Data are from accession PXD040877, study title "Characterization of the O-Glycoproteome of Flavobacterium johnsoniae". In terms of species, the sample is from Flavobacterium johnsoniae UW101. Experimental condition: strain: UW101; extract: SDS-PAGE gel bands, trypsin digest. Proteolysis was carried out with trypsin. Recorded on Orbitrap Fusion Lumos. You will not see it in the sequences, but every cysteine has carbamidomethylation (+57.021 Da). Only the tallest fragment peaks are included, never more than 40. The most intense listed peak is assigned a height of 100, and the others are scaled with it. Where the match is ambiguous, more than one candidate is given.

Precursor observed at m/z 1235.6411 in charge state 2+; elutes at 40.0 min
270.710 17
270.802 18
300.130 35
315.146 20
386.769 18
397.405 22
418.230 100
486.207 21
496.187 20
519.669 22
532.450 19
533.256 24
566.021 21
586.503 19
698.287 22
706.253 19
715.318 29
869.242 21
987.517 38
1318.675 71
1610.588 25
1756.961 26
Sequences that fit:
#1 NGQWQTPVIKPYAPILMDPSSK 90%
Mods: none
Monoisotopic mass: 2469.2726 Da
Error: -2.0 ppm
Matched intensity: 57%
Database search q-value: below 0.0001
Protein: Branched-chain-amino-acid aminotransferase (Fjoh_4770, A5FAK5)
Organism: Flavobacterium johnsoniae
Observed mass: 2469.268 Da
Order taken from the database: N1-Q3, Q5-T6, P7-K10, P11-A13, P14-M17, P19-K22
Matched peaks:
- y4, 418.230
- y5, 533.256
- y9, 987.517
- y12, 1318.675
- b3, 300.130
- b4, 486.207
- b6, 715.318
- b6-NH3, 698.287
- internal QW, 315.146